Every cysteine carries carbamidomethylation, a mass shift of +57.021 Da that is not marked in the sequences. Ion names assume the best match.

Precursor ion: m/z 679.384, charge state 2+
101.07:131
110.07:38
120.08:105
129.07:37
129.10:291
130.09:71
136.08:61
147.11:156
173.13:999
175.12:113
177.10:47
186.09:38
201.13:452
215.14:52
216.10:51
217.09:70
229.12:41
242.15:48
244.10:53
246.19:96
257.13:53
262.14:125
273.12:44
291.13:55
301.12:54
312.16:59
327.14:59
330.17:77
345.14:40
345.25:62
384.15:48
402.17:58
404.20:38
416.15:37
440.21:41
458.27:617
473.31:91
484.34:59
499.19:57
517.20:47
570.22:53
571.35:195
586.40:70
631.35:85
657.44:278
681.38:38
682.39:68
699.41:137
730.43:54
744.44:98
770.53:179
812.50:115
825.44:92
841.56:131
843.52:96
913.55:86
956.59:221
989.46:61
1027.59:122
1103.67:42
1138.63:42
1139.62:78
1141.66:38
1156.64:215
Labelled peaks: 147.11 y1 +K; 246.19 y2 +V; 345.25 y3 +V; 473.31 y4 +Q; 586.40 y5 +I; 657.44 y6 +A; 770.53 y7 +I; 841.56 y8 +A; 956.59 y9 +D; 217.09 b2 +TN[Deamidated]; 402.17 b4 +GQ; 517.20 b5 +D; 129.10 y1-H2O; 130.09 y1-NH3; 384.15 b4-H2O; 499.19 b5-H2O; 570.22 b6-H2O; 301.12 internal N[Deamidated]GQ; 416.15 internal N[Deamidated]GQD; 101.07 immonium Q
What it could be:
1. TN[Deamidated]GQDAIAIQVVK (prob. 95%)
Calculated mass: 1356.7249 Da
Intensity explained: 30%
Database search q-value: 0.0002
Precursor neutral mass: 1356.753 Da
Likely interfering peptide: TVENTLQLPVDK/2 at m/z 678.87, with 201.13 b2; 262.14 y2; 330.17 b3; 458.27 y4; 571.35 y5; 699.41 y6; 812.50 y7; 913.55 y8; 1027.59 y9; 1156.64 y10

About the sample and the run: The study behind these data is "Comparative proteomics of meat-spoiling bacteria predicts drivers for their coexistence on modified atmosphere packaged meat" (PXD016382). Experimental condition: material: bacterial cells; medium: meat simulation medium; time: exponential growth phase. The proteins were cleaved with trypsin. Measured on Q Exactive HF-X (HCD).